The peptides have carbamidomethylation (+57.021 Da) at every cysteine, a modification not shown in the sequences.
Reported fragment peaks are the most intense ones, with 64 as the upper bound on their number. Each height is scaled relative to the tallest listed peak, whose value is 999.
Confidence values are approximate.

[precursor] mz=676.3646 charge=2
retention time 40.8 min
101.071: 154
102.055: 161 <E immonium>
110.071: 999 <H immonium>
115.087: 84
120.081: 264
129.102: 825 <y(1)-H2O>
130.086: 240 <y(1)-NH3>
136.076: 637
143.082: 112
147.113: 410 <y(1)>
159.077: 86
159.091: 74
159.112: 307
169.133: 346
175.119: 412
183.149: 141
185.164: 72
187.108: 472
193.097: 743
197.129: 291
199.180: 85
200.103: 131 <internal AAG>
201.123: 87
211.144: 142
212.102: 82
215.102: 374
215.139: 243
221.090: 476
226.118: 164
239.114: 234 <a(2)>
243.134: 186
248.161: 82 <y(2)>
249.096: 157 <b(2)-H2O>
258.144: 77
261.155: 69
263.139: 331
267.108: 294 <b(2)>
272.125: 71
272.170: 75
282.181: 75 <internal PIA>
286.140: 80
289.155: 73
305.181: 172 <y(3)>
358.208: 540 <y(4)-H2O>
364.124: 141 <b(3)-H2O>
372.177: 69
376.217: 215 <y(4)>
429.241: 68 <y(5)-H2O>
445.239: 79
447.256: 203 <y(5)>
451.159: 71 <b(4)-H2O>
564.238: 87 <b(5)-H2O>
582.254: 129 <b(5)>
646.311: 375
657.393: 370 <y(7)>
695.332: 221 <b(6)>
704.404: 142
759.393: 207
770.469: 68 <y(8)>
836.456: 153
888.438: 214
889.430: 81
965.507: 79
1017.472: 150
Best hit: HEDSILPIAAGTK
Assignment confidence: almost certain, 99%
Could also be: nothing close
Modifications: none
Molecular formula: C59H98N16O20
Calculated monoisotopic mass: 1350.7143 Da
Precursor mass error: +0.2 ppm
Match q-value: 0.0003

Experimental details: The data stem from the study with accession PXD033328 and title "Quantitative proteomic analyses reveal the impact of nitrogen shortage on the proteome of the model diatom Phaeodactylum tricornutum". Organism of origin: Phaeodactylum tricornutum. Cleavage enzyme: trypsin. Instrument used: Q Exactive HF. Fragmentation used: HCD.